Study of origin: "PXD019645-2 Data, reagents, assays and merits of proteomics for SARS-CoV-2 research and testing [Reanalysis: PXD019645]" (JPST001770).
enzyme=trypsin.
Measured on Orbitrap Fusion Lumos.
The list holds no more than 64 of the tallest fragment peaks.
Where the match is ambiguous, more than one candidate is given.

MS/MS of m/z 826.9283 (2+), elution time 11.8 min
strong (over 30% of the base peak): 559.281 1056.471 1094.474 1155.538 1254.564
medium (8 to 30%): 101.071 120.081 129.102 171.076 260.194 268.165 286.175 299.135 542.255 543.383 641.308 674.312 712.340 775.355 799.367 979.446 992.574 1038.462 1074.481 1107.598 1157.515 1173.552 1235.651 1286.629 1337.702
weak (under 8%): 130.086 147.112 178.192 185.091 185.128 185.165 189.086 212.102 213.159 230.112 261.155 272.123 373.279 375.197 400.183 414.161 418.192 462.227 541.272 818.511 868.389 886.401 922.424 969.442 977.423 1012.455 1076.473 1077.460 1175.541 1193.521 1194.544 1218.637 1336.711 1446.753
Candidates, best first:
  STQTQDSSFQGLILK, probability 99%
PTMs: none | Chemical formula: C71H117N19O26 | Monoisotopic mass: 1651.8417 Da | Intensity explained: 21% | Backbone bonds with an ion: 10 of 14 | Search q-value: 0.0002 | Precursor neutral mass: 1651.842 Da
Peak identities: 101.071 -> imm Q; 120.081 -> imm F; 129.102 -> y1-H2O; 130.086 -> y1-NH3; 147.112 -> y1; 171.076 -> b2-H2O; 189.086 -> b2; 260.194 -> y2; 299.135 -> b3-H2O; 373.279 -> y3; 400.183 -> b4-H2O; 418.192 -> b4; 543.383 -> y5; 818.511 -> y7; 992.574 -> y9; 1107.598 -> y10; 1218.637 -> y11-NH3; 1235.651 -> y11; 1336.711 -> y12; 1446.753 -> y13-H2O